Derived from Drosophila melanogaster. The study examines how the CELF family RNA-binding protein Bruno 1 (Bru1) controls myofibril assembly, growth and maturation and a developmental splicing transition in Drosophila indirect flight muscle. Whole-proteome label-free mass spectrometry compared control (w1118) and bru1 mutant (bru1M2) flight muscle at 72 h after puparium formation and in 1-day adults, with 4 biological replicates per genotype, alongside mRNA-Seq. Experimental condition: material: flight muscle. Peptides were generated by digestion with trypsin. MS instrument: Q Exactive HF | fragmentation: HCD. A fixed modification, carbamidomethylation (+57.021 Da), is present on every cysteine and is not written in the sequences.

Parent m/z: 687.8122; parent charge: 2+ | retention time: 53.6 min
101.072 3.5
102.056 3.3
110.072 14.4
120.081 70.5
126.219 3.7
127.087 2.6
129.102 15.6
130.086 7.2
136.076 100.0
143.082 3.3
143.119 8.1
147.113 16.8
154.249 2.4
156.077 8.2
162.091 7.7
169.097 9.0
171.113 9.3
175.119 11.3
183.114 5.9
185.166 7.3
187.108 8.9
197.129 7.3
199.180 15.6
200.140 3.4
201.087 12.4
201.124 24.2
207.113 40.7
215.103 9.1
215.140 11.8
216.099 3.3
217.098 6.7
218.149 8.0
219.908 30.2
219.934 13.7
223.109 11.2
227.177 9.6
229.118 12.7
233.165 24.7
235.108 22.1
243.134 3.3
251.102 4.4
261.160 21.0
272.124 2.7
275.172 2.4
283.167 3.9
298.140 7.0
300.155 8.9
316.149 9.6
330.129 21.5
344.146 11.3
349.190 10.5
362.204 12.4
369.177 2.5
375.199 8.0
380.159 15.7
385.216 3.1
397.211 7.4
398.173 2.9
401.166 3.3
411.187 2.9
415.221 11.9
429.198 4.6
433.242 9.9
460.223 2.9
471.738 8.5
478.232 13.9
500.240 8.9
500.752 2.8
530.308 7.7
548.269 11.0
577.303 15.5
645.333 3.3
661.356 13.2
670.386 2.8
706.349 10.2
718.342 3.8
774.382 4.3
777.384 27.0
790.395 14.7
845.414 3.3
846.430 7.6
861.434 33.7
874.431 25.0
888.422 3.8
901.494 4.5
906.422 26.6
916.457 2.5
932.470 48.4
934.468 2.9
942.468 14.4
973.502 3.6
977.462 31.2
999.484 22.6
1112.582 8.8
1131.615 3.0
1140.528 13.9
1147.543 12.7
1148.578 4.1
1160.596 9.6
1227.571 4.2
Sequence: FSYAEAEVEMAK, 90%
Elemental formula: C61H91N13O21S
Intensity explained: 44%
Backbone bonds with an ion: 11 of 11
Protein: NADH:ubiquinone oxidoreductase subunit V3 (NdufV3, Q9VZ01)
Position in protein: 88-99
Organism: Drosophila melanogaster
Order not shown by the fragments: none
Ions assigned: y(1) at 147.113; y(2) at 218.149; y(3) at 349.190; y(4) at 478.232; y(5) at 577.303; y(6) at 706.349; y(7) at 777.384; y(8) at 906.422; y(9) at 977.462; y(10) at 1140.528; y(11) at 1227.571; b(2) at 235.108; b(3) at 398.173; y(1)-H2O at 129.102; y(1)-NH3 at 130.086; y(2)-H2O at 200.140; y(2)-NH3 at 201.124; y(4)-H2O at 460.223; y(8)-H2O at 888.422; b(2)-H2O at 217.098; b(3)-H2O at 380.159; a(2) at 207.113; int AEA at 272.124; int AEV at 300.155; int EAE at 330.129; int AEAE at 401.166; int EAEV at 429.198; E immonium at 102.056; F immonium at 120.081; Y immonium at 136.076